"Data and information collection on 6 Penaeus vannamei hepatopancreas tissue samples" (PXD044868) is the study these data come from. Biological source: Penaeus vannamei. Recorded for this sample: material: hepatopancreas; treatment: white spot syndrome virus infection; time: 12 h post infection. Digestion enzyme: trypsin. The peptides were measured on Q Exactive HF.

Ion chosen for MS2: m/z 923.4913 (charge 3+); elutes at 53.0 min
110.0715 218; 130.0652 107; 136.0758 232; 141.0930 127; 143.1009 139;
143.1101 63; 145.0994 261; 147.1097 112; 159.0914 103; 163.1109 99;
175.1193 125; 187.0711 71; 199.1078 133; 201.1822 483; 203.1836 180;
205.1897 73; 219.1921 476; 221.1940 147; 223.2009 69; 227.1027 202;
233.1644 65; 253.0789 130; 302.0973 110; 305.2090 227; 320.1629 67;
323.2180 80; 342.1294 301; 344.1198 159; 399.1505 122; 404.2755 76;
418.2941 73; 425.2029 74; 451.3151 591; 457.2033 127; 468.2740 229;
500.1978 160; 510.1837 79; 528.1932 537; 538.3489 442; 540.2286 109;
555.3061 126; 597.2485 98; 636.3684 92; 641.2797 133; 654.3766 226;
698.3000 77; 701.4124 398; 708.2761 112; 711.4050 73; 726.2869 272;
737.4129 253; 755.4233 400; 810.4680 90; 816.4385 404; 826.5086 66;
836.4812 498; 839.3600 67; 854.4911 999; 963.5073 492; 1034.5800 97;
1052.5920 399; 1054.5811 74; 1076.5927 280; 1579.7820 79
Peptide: (+304.21)-YSVTVPTPEDGEILFDYSK(+304.21)
Confidence in the match: 99%
Mass error: +3.7 ppm
Share of listed intensity explained: 63%
Cleavages seen: 13 of 18
Protein match: Glucose-6-phosphate isomerase (C7M84_016420, A0A423SN06)
Order not shown by the fragments: P6-T7, P8-E12
Interpreted peaks: immonium Y (136.0758); internal-GE (187.0711); internal-PT (199.1078); internal-PE (227.1027); internal-EDG (302.0973); internal-PED (342.1294); internal-PEDG (399.1505); internal-PTPE (425.2029); y1 (451.3151); b1 (468.2740); internal-PEDGE (528.1932); y2 (538.3489); internal-PTPED (540.2286); b2 (555.3061); internal-PTPEDG (597.2485); b3-18 (636.3684); internal-PEDGEI (641.2797); b3 (654.3766); y3 (701.4124); b4-18 (737.4129); b4 (755.4233); y4 (816.4385); b5-18 (836.4812); b5 (854.4911); y5 (963.5073); b7-18 (1034.5800); b7 (1052.5920); y6 (1076.5927); b12 (1579.7820)